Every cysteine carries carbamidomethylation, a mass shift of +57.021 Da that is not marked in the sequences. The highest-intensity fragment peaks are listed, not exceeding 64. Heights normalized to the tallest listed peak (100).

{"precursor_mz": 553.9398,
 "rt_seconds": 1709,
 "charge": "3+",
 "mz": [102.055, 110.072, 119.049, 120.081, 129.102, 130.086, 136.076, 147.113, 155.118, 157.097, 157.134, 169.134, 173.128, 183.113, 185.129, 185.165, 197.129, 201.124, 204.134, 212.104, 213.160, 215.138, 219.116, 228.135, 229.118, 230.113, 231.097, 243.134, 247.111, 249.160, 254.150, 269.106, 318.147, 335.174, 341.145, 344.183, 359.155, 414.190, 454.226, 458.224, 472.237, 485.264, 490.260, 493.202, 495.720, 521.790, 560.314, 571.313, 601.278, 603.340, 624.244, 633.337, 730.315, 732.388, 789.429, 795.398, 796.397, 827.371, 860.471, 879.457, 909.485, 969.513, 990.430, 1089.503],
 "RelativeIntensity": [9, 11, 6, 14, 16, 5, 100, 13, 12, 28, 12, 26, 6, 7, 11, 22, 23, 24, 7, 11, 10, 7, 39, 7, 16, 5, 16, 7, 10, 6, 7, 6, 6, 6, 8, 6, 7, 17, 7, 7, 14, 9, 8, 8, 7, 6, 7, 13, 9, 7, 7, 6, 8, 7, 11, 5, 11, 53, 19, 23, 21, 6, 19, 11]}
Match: VGATEIVYPEEHMGK (firm)
Molecular formula: C73H114N18O24S | Neutral mass: 1658.798 Da | Order not shown by the fragments: V1-G2, T4-E5
Peak labels: Y immonium = 136.076 | y7 = 827.371 | b2 = 157.097 | int(IV-CO) = 185.165 | y8 = 990.430 | y7^2+ = 414.190 | int(TE) = 231.097 | a2 = 129.102 | y4 = 472.237 | y1 = 147.113 | b6 = 571.313 | int(GAT-H2O) = 212.104 | y9 = 1089.503 | H immonium = 110.072 | int(IV) = 213.160 | y5 = 601.278 | E immonium = 102.055 | y6 = 730.315 | int(PEEH) = 493.202 | y4-H2O = 454.226 | y2 = 204.134 | b5 = 458.224 | int(GATE) = 359.155 | int(PEEHM) = 624.244 | int(EI) = 243.134 | y8^2+ = 495.720 | int(EI-CO) = 215.138 | b3 = 228.135 | y3 = 335.174 | int(TEI) = 344.183 | y3-NH3 = 318.147 | int(HM) = 269.106 | y1-NH3 = 130.086 | int(GAT) = 230.113

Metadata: Digestion enzyme: trypsin. Tandem mass spectra were obtained on Q Exactive HF by means of HCD fragmentation.